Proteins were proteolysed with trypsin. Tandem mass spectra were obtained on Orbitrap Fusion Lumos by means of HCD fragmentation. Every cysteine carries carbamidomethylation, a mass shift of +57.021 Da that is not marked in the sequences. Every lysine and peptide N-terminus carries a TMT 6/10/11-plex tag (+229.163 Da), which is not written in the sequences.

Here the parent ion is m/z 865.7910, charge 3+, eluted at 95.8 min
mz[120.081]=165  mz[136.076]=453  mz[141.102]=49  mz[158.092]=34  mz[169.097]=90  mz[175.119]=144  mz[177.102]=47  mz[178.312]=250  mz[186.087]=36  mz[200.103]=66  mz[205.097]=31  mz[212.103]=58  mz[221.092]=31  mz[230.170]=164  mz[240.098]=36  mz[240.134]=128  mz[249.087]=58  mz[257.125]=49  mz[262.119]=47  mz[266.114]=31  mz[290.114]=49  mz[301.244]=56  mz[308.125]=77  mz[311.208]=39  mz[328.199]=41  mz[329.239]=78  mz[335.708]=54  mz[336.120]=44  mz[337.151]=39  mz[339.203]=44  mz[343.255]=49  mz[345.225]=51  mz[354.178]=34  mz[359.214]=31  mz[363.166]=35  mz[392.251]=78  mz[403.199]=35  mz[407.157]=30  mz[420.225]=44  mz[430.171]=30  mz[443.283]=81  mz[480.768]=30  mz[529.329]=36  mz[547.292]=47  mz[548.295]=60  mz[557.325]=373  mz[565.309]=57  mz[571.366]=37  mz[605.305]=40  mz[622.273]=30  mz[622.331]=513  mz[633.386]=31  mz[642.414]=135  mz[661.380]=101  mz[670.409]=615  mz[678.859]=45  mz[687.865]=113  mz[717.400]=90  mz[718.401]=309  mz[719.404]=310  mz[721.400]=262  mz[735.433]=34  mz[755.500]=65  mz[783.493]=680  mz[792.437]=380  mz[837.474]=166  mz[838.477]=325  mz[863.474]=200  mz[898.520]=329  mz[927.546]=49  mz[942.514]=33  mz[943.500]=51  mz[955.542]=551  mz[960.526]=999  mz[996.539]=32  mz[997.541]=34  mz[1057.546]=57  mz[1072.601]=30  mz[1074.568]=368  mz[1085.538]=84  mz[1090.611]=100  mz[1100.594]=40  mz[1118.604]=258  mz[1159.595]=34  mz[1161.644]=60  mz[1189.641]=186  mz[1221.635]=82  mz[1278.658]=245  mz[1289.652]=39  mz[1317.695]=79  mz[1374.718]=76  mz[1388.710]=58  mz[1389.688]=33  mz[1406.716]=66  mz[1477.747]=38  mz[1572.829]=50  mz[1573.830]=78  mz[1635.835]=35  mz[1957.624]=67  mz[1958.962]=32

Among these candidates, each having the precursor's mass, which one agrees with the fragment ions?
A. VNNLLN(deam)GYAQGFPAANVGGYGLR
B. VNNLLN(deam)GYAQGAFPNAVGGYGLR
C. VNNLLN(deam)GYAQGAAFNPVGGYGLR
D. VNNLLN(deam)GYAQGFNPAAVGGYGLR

It is D, VNNLLN(deam)GYAQGFNPAAVGGYGLR.

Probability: 0.99
Matched peaks: 120.081 imm(F) | 136.076 imm(Y) | 141.102 internal-PA-CO | 158.092 y1-NH3 | 169.097 internal-PA | 175.119 y1 | 177.102 internal-GF-CO | 186.087 internal-QG | 200.103 internal-AQ | 205.097 internal-GF | 212.103 internal-NP | 221.092 internal-GY | 230.170 whole tag | 240.134 internal-PAA | 257.125 internal-AQG | 262.119 internal-FN | 301.244 a1 | 328.199 y3-NH3 | 329.239 b1 | 336.120 internal-N(deam)GY | 339.203 internal-PAAV | 345.225 y3 | 354.178 internal-NPAA | 363.166 internal-YAQ | 407.157 internal-N(deam)GYA | 443.283 b2 | 480.768 y10++ | 529.329 a3 | 557.325 b3 | 565.309 y5 | 605.305 y6-NH3 | 622.331 y6 | 642.414 a4 | 670.409 b4 | 721.400 y7 | 755.500 a5 | 783.493 b5 | 792.437 y8 | 863.474 y9 | 898.520 b6 | 927.546 a7 | 943.500 y10-NH3 | 955.542 b7 | 960.526 y10 | 1057.546 y11-NH3 | 1074.568 y11 | 1090.611 a8 | 1100.594 b8-H2O | 1118.604 b8 | 1161.644 a9 | 1189.641 b9 | 1221.635 y12 | 1278.658 y13 | 1317.695 b10 | 1374.718 b11 | 1389.688 y14-NH3 | 1406.716 y14 | 1477.747 y15 | 1635.835 b13